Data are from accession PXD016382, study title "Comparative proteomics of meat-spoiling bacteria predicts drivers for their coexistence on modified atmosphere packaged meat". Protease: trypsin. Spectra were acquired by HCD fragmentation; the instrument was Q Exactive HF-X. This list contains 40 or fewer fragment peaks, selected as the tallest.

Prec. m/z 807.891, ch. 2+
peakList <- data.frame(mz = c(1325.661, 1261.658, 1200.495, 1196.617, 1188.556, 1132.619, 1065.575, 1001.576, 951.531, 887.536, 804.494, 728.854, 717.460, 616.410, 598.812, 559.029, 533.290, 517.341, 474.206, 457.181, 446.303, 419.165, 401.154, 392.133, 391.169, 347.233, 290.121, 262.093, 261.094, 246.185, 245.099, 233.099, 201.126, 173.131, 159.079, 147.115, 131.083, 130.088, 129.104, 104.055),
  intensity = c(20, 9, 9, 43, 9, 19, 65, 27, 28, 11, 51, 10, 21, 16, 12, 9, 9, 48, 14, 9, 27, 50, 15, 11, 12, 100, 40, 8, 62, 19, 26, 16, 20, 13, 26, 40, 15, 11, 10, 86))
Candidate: SAMEMNM[Oxidation]STVAVTVK, probability 99%
PTMs: oxidation on M7
Elemental formula: C65H115N17O24S3
Bonds covered: 13 of 14
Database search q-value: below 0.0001
Taxon: Leuconostoc gelidum
Neutral mass: 1613.767 Da
Stretches of unproven order: S1-A2
Assigned peaks:
| m/z | ion |
|---|---|
| 147.115 | y1 +K |
| 246.185 | y2 +V |
| 347.233 | y3 +T |
| 446.303 | y4 +V |
| 517.341 | y5 +A |
| 616.410 | y6 +V |
| 717.460 | y7 +T |
| 804.494 | y8 +S |
| 951.531 | y9 +M[Oxidation] |
| 1065.575 | y10 +N |
| 533.290 | y10++ |
| 1196.617 | y11 +M |
| 598.812 | y11++ |
| 1325.661 | y12 +E |
| 728.854 | y13++ +M |
| 159.079 | b2 +SA |
| 290.121 | b3 +M |
| 419.165 | b4 +E |
| 129.104 | y1-H2O |
| 130.088 | y1-NH3 |
| 887.536 | y9-CH4SO |
| 1001.576 | y10-CH4SO |
| 1132.619 | y11-CH4SO |
| 1261.658 | y12-CH4SO |
| 401.154 | b4-H2O |
| 131.083 | a2 |
| 391.169 | a4 |
| 173.131 | internal-TV-CO |
| 201.126 | internal-TV |
| 233.099 | internal-ME-CO |
| 261.094 | internal-ME |
| 104.055 | imm(M) |